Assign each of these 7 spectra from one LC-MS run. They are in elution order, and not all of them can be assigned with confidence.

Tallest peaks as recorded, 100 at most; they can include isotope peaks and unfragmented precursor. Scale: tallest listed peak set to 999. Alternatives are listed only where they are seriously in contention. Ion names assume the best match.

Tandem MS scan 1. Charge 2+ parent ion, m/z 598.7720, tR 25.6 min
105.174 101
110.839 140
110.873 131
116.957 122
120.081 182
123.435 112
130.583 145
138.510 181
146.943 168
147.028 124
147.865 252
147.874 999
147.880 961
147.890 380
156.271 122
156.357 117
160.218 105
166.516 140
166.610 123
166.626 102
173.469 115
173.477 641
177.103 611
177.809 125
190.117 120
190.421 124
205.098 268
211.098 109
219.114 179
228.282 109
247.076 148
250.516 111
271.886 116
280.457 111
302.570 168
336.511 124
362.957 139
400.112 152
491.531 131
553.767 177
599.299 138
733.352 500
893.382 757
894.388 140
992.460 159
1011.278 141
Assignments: 120.081 is immonium F; 177.103 is a2; 205.098 is b2; 733.352 is y6; 893.382 is y7; 894.388 is y7 iso1; 992.460 is y8
Suggested sequence: GFVC[Carbamidomethyl]NNTQEK
Match probability: 0.90

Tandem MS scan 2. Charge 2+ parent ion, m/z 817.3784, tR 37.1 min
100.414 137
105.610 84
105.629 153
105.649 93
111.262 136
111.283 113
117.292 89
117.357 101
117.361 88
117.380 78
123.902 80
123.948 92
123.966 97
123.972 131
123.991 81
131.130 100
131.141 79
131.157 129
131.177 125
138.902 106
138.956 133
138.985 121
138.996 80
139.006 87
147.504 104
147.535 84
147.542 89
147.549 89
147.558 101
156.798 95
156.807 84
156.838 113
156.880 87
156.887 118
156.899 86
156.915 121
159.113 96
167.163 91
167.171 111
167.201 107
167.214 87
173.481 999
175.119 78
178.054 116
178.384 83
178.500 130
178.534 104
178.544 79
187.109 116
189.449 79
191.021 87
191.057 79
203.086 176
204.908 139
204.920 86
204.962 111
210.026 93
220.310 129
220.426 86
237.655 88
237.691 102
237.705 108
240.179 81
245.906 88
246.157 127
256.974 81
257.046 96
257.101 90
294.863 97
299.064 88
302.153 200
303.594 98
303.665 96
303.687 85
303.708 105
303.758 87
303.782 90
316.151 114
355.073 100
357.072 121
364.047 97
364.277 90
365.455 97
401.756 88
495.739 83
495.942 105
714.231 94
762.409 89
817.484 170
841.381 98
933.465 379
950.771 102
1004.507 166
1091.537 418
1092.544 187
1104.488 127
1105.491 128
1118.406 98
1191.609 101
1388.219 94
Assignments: 175.119 is y1; 203.086 is b2; 246.157 is y2; 302.153 is b3; 1104.488 is y10; 1105.491 is y10 iso1
Suggested sequence: MAVVEGDLQTDNDAR
Match probability: 0.90

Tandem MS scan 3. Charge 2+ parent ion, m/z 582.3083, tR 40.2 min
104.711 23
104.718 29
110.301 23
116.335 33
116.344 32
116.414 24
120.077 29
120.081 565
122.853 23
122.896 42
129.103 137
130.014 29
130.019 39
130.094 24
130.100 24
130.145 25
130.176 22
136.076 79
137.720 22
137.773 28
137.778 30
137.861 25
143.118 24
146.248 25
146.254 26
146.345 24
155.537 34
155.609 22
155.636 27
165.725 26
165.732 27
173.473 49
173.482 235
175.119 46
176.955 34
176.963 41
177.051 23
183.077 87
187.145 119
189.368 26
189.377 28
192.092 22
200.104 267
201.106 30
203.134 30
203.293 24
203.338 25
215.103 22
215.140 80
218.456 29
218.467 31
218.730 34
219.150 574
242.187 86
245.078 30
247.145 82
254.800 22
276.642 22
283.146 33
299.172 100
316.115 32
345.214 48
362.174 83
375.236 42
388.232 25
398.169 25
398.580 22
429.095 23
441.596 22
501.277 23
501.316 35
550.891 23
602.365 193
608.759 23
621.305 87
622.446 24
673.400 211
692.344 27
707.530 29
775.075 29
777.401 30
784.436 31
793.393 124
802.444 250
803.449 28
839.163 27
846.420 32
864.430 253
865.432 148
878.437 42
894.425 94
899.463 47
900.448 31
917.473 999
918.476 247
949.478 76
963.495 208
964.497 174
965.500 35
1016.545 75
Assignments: 120.081 is immonium F; 175.119 is y1; 187.145 is TI-28 internal; 215.103 is VD internal; 215.140 is TI internal; 219.150 is a2; 245.078 is DE internal; 247.145 is b2; 316.115 is DEA internal; 362.174 is b3; 388.232 is y3; 501.316 is y4; 602.365 is y5; 673.400 is y6; 784.436 is y7-18; 802.444 is y7; 803.449 is y7 iso1; 899.463 is y8-18; 900.448 is y8-17; 917.473 is y8; 918.476 is y8 iso1; 1016.545 is y9
Suggested sequence: FVDEATINVR
Match probability: 0.99

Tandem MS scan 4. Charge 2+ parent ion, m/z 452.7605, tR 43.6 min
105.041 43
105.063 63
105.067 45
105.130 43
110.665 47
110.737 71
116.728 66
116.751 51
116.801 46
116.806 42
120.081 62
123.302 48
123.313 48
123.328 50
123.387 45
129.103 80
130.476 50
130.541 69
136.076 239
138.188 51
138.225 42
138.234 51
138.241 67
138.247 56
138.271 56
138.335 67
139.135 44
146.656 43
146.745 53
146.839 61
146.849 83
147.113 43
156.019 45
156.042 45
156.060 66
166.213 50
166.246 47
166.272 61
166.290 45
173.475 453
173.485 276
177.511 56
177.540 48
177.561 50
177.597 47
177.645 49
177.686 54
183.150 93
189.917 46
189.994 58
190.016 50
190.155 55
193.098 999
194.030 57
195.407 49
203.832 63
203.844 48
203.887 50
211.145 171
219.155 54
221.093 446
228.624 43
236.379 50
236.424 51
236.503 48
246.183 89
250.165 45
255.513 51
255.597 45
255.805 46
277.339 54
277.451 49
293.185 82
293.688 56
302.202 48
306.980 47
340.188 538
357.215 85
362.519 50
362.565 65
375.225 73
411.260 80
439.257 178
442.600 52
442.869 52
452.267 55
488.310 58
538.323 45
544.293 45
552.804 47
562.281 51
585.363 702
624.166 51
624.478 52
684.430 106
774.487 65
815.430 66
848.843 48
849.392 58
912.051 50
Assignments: 129.103 is y1-18; 136.076 is immonium Y; 147.113 is y1; 193.098 is a2; 221.093 is b2; 246.183 is y2; 293.185 is y5^2; 293.688 is y5^2 iso1; 340.188 is PLE internal; 357.215 is y3-18; 375.225 is y3; 439.257 is VPLE internal; 488.310 is y4; 585.363 is y5; 684.430 is y6
Suggested sequence: GYVPLEVK
Match probability: 0.99

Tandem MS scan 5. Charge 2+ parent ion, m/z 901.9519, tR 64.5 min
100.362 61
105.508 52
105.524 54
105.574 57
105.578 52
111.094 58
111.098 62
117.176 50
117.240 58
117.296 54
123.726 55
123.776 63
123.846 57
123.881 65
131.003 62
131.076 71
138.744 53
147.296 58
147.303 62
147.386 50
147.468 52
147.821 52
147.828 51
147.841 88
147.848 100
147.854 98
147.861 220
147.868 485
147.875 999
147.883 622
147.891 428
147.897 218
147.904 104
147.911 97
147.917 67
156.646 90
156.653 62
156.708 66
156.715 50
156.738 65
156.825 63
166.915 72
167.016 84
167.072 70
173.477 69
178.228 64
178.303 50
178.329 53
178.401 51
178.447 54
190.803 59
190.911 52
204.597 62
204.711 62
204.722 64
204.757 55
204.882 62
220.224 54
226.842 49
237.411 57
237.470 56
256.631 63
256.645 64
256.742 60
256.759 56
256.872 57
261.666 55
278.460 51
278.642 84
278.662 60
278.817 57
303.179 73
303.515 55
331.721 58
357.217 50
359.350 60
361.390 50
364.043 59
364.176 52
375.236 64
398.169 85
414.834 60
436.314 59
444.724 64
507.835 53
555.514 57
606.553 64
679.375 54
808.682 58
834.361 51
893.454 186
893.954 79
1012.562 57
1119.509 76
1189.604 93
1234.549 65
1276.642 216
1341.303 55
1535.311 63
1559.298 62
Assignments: 834.361 is y8; 893.454 is prec-17^2; 893.954 is prec-17^2 iso1; 1119.509 is y11; 1234.549 is y12
Suggested sequence: VASIVVDGEVVGGEGMER
Match probability: 0.60

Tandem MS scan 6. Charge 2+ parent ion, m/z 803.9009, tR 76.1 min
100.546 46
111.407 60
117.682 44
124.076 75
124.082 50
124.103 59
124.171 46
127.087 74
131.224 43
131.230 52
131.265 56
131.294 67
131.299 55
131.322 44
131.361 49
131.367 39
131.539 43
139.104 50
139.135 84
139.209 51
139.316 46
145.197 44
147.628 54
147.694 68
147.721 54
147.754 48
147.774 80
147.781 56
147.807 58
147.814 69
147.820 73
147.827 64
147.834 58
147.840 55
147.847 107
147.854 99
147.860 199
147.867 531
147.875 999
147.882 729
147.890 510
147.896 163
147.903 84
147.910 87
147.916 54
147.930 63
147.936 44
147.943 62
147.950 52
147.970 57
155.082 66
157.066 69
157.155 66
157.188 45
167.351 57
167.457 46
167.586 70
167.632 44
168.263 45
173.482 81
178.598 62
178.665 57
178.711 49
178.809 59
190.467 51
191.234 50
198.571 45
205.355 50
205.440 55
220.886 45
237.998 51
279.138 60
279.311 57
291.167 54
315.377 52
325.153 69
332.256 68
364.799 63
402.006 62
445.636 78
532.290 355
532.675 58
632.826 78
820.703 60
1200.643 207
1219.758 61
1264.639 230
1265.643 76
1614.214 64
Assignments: 127.087 is a2; 155.082 is b2; 325.153 is b4-18; 532.290 is y4; 632.826 is y10^2; 1200.643 is y10-64; 1264.639 is y10; 1265.643 is y10 iso1
Suggested sequence: GPSTPFVM[Oxidation]ELPPYR
Match probability: 0.60

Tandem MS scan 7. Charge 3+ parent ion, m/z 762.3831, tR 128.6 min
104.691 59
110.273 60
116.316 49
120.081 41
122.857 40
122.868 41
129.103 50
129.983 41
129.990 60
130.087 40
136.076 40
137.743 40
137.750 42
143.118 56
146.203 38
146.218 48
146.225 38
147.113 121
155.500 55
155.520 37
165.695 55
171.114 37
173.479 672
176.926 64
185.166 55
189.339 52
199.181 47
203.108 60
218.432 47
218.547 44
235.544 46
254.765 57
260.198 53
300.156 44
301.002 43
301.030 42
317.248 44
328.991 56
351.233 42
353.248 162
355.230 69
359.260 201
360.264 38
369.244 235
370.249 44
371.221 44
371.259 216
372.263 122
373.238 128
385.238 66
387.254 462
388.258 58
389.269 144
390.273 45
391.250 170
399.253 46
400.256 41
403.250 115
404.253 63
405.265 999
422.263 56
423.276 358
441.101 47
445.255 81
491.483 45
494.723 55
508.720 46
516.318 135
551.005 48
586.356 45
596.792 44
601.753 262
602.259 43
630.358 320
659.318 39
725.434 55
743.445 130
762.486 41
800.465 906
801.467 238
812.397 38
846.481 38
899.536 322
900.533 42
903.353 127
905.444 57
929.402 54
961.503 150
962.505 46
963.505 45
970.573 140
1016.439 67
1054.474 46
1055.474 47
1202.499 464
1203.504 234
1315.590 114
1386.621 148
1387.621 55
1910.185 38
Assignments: 120.081 is immonium F; 129.103 is y1-18; 130.087 is y1-17; 147.113 is y1; 260.198 is y2; 300.156 is IAD internal; 370.249 is y3-18; 508.720 is b9^2; 516.318 is y5; 601.753 is b11^2; 602.259 is b11^2 iso1; 630.358 is y6; 743.445 is y7; 800.465 is y8; 801.467 is y8 iso1; 899.536 is y9; 900.533 is y9 iso1; 903.353 is b8; 970.573 is y10; 1016.439 is b9; 1202.499 is b11; 1203.504 is b11 iso1; 1315.590 is b12; 1386.621 is b13; 1387.621 is b13 iso1
Suggested sequence: SGETEDHFIADLAVGLNAGQIK
Match probability: 0.99

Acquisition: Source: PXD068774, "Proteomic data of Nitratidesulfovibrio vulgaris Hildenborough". Sample source (organism): Nitratidesulfovibrio vulgaris str. Hildenborough. Sample conditions: strain: Hildenborough DSM 644; material: whole cell pellet; treatment: no sulfamethoxazole; dose: 0 µM; medium: hydrogen, acetate, sulfate; time: day 31, late stationary phase; extract: tryptic digest of crude extract. Digestion of the proteins employed trypsin. Precursors were fragmented using HCD; instrument: Orbitrap Fusion.